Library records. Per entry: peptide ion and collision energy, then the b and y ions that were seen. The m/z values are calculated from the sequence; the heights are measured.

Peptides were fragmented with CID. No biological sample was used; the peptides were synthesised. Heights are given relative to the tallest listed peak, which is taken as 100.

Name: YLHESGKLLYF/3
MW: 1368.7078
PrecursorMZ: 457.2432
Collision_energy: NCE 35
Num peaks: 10
166.09 13 y1
329.15 4 y2
414.21 2 b3
442.23 6 y3
464.75 2 b8++
521.29 7 b9++
543.26 1 b4
547.29 3 y9++
602.82 100 b10++
687.31 1 b6

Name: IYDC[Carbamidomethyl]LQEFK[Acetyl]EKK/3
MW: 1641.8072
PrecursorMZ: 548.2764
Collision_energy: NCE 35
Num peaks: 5
275.21 1 y2
277.15 5 b2
626.32 9 y9++
683.84 100 y10++
765.37 56 y11++

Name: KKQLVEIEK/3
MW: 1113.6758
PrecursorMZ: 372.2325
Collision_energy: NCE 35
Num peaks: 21
129.10 10 b2++
147.11 14 y1
195.12 2 y3++
249.67 3 b4++
257.20 2 b2
259.64 3 y4++
276.16 5 y2
299.21 25 b5++
309.18 8 y5++
363.73 14 b6++
365.72 3 y6++
385.26 2 b3
389.24 29 y3
420.27 8 b7++
429.75 2 y7++
484.79 27 b8++
493.80 24 y8++
498.34 3 b4
518.28 100 y4
597.41 3 b5
617.35 10 y5

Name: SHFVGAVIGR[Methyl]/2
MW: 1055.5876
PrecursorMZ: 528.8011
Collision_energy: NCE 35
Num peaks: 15
189.13 1 y1
225.10 43 b2
246.16 3 y2
359.24 7 y3
372.17 55 b3
458.31 9 y4
471.24 34 b4
485.29 8 y9++
586.37 62 y6
599.29 13 b6
685.44 60 y7
698.36 6 b7
811.45 5 b8
832.50 100 y8
868.47 1 b9

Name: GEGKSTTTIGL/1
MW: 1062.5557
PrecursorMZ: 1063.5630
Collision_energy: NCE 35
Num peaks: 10
372.19 2 b4
459.22 2 b5
504.30 3 y5
560.27 5 b6
661.32 12 b7
762.36 12 b8
820.48 2 y8
875.45 100 b9
877.50 19 y9
932.47 14 b10

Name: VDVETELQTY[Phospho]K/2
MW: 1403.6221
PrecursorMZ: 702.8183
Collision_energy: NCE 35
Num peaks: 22
215.10 5 b2
314.17 15 b3
390.14 16 y2
443.21 23 b4
481.72 2 y7++
491.19 42 y3
544.26 10 b5
546.24 6 y8++
595.77 60 y9++
619.25 20 y4
653.28 12 y10++
673.30 24 b6
732.33 50 y5
786.39 18 b7
861.38 31 y6
914.45 18 b8
962.42 100 y7
1015.49 7 b9
1091.47 49 y8
1190.53 18 y9
1258.52 6 b10
1305.56 4 y10

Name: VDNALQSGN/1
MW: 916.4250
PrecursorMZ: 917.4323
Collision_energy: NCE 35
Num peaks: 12
277.11 2 y3
329.15 6 b3
400.18 9 b4
405.17 50 y4
513.27 36 b5
518.26 19 y5
589.29 9 y6
641.33 100 b6
703.34 17 y7
728.36 47 b7
785.38 64 b8
818.36 1 y8

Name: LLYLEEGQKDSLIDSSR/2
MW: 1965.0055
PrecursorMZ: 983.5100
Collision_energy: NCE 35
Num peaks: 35
349.18 49 y3
390.24 15 b3
446.72 2 y8++
464.21 26 y4
503.32 5 b4
574.80 1 y10++
577.29 21 y5
603.31 7 y11++
632.37 8 b5
667.83 10 y12++
690.38 13 y6
732.35 13 y13++
761.41 11 b6
777.41 100 y7
788.89 48 y14++
818.43 6 b7
852.94 3 b15++
870.43 94 y15++
892.44 79 y8
926.97 16 y16++
946.49 15 b8
1020.53 55 y9
1074.58 4 b9
1148.59 19 y10
1189.61 51 b10
1205.61 98 y11
1276.64 7 b11
1334.65 53 y12
1389.73 10 b12
1463.70 32 y13
1502.81 14 b13
1576.78 11 y14
1617.84 41 b14
1739.84 3 y15
1791.90 2 b16

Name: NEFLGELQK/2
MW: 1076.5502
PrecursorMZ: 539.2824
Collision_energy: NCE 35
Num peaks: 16
244.09 39 b2
275.17 2 y2
344.21 1 y6++
388.26 7 y3
391.16 66 b3
417.74 4 y7++
482.26 5 y8++
504.25 36 b4
517.30 12 y4
561.27 4 b5
574.32 87 y5
687.40 60 y6
690.31 4 b6
803.39 3 b7
834.47 100 y7
931.45 8 b8

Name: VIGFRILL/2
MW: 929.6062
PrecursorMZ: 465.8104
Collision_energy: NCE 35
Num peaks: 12
213.16 29 b2
245.19 2 y2
270.18 2 b3
400.26 15 b7++
416.28 4 y7++
514.37 3 y4
573.35 1 b5
661.44 3 y5
686.43 6 b6
718.46 100 y6
799.52 12 b7
831.55 2 y7